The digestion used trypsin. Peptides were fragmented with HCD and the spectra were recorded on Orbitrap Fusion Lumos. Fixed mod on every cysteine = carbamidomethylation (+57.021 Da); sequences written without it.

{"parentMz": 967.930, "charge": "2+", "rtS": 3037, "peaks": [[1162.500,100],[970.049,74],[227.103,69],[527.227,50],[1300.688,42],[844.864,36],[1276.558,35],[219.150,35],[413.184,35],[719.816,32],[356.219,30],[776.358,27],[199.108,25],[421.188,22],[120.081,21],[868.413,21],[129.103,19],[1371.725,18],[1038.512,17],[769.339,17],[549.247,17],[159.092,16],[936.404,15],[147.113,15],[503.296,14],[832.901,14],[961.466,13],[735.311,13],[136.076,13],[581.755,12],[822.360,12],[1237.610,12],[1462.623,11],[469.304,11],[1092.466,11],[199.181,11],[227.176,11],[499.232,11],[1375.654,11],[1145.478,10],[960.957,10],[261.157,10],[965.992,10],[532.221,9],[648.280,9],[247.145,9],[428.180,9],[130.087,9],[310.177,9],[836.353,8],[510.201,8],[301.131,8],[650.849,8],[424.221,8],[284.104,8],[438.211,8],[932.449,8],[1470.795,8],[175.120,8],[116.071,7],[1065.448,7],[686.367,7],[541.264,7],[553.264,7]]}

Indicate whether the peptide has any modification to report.
Modifications to report: none.

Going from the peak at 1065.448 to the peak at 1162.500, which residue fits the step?
Observed difference: 97.052. Matching residue: proline (P). Residue mass: 97.053.

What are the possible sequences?
FVPEWNPENCIQCNK
Certainty: 0.99
Runners-up: -

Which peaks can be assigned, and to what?
120.08 -> imm. F, 129.10 -> y1-H2O, 130.09 -> y1-NH3, 147.11 -> y1, 159.09 -> imm. W, 219.15 -> a2, 247.15 -> b2, 261.16 -> y2, 413.18 -> int(PEW), 421.19 -> y3, 527.23 -> int(PEWN), 532.22 -> y4-NH3, 549.25 -> y4, 581.76 -> y9²⁺, 822.36 -> y6, 836.35 -> y13-NH3²⁺, 844.86 -> y13²⁺, 936.40 -> y7, 1065.45 -> y8, 1145.48 -> y9-NH3, 1162.50 -> y9, 1462.62 -> y11

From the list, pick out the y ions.
y1, y2, y3, y4, y6, y7, y8, y9, y11 and y13.

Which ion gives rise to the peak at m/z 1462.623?
That's y11 at m/z 1462.623, in other words the last 11 residues (WNPENCIQCNK), charge 1+.

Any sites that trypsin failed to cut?
None present.